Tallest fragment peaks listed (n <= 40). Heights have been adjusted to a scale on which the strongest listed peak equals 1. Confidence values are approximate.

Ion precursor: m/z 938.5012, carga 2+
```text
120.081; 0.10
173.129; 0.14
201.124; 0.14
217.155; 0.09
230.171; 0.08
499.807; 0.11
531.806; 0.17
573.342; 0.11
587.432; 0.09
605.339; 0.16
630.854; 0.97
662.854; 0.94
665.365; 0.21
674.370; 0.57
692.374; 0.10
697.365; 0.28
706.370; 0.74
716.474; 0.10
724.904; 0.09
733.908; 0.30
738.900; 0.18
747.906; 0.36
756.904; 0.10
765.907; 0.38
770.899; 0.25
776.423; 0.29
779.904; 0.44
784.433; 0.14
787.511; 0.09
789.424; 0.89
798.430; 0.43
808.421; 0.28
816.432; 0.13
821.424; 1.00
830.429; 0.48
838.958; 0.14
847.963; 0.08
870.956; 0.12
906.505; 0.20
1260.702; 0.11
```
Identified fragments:
imm. F 120.081
internal TV-CO 173.129
internal TV 201.124
y2 217.155
cleaved tag 230.171
b6 2+ 531.806
b1 587.432
b7 2+ 605.339
b8 2+ 662.854
b9-H2O 2+ 697.365
b9 2+ 706.370
b2 716.474
b10-H2O 2+ 770.899
b10 2+ 779.904
b3 787.511
b11-H2O 2+ 821.424
b11 2+ 830.429
b12-H2O 2+ 870.956
parent-CH4SO 2+ 906.505
b8-CH4SO 1260.702
Top hit: (+229.16)-K(+229.16)EAM(+15.99)GAFDSFTVV
ID confidence: 99%
PTMs: a TMT 6/10/11-plex tag on the N-terminus, a TMT 6/10/11-plex tag on K1 and oxidation on M4; Theoretical neutral mass: 1874.9854 Da; Mass error: +1.3 ppm; Share of listed intensity explained: 49%; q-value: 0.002; Order taken from the database: M4-A6

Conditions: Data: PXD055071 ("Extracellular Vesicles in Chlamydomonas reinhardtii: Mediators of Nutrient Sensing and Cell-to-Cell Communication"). The sample material stems from Chlamydomonas reinhardtii. Sample conditions: material: extracellular vesicles from culture medium. The proteins were cleaved with trypsin. The instrument was Orbitrap Fusion, and the fragmentation method was HCD.